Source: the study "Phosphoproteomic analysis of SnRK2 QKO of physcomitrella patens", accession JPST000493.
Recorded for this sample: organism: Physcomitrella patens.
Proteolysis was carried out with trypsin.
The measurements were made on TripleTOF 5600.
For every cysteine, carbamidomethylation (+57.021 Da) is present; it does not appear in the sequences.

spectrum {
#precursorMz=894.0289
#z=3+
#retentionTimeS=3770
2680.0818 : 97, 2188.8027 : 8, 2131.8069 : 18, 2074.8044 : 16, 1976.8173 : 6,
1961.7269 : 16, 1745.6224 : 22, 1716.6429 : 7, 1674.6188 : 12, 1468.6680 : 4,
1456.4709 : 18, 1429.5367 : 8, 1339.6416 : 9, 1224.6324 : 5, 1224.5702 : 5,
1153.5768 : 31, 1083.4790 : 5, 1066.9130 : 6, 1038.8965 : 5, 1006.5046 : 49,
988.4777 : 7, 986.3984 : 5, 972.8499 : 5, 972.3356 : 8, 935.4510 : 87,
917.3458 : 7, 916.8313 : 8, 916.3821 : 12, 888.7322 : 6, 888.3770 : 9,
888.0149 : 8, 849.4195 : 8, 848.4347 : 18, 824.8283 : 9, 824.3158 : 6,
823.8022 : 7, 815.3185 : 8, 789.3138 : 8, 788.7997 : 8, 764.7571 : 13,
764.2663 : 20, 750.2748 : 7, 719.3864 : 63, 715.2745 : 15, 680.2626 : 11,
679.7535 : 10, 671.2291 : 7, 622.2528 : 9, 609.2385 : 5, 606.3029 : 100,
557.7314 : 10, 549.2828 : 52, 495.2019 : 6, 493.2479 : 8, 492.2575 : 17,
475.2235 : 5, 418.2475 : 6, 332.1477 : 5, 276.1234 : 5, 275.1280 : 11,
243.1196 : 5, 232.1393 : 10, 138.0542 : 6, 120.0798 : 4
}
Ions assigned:
- y2, 232.1393
- y4, 492.2575
- y5, 549.2828
- y6, 606.3029
- y7, 719.3864
- y8, 848.4347
- y9, 935.4510
- y10, 1006.5046
- y11, 1153.5768
- y13, 1339.6416
- y14, 1468.6680
- b2, 275.1280
- b3, 332.1477
- b4, 495.2019
- b8, 916.3821
- b11^2, 671.2291
- b12, 1456.4709
- b13^2, 764.2663
- b14, 1674.6188
- b15, 1745.6224
- b16^2, 916.8313
- b17, 1961.7269
- b18, 2074.8044
- b19, 2131.8069
- b20, 2188.8027
- y4-NH3, 475.2235
- y10-H2O, 988.4777
- b10-H3PO4^2, 557.7314
- b11-H3PO4^2, 622.2528
- b12-H3PO4^2, 679.7535
- b13-H3PO4, 1429.5367
- b13-H3PO4^2, 715.2745
- b14-H3PO4^2, 788.7997
- b15-H3PO4^2, 824.3158
- b17-H2O^2, 972.3356
- b17-NH3^2, 972.8499
- b18-H3PO4, 1976.8173
- a8, 888.3770
- precursor-H2O^3, 888.0149
- precursor, 2680.0818
- Imm-F, 120.0798
Match: HHGYNSGYS[+79.9663]EEDAFASELGGPYGR
P(correct): 80%
Alternatives: HHGYNS[+79.9663]GYSEEDAFASELGGPYGR, probability 15%
The site of the modification is ambiguous.